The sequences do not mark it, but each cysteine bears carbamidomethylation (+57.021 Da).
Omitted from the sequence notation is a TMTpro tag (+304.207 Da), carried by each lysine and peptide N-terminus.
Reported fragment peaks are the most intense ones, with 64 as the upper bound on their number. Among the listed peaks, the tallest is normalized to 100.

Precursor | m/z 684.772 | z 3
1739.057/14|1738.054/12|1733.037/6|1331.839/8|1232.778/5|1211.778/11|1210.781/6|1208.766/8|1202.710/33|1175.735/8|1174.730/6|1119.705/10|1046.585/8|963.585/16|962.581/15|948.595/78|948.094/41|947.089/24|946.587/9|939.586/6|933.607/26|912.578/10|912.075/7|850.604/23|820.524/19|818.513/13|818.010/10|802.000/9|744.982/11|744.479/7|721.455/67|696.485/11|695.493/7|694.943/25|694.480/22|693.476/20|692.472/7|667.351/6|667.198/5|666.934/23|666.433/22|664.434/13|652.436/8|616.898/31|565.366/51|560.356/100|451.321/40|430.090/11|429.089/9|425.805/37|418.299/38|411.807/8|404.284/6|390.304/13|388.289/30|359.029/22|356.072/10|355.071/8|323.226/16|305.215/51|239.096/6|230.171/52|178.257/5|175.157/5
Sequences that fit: {"LKPGDLVGVNK": "99%"}
Molecular formula: C75[13C]21H165N17[15N]6O24; Calculated monoisotopic mass: 2051.2924 Da; Bond coverage: 8 of 10; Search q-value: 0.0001; Source protein: 26S proteasome regulatory subunit 6A (Psmc3, O88685); Position in protein: 148-158; Measured neutral mass: 2051.294 Da; Residues whose order the peaks leave open: P3-D5
Labelled peaks: 305.215 [cleaved tag] | 390.304 [a1] | 418.299 [b1] | 425.805 [b2++] | 451.321 [y1] | 560.356 [b5++] | 565.366 [y2] | 616.898 [b6++] | 664.434 [y3] | 666.433 [b7++] | 666.934 [b7++ M+1] | 694.943 [b8++] | 721.455 [y4] | 744.479 [b9++] | 744.982 [b9++ M+1] | 818.010 [y10++] | 818.513 [y10++ M+1] | 820.524 [y5] | 850.604 [b2] | 933.607 [y6] | 1119.705 [b5] | 1202.710 [y9] | 1232.778 [b6]

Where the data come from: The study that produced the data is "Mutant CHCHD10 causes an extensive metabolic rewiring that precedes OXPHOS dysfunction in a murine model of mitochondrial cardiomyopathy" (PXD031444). Taxon: Mus musculus. Sample conditions: material: heart. Proteolysis: trypsin. Mass spectrometer Orbitrap Fusion Lumos, fragmentation HCD.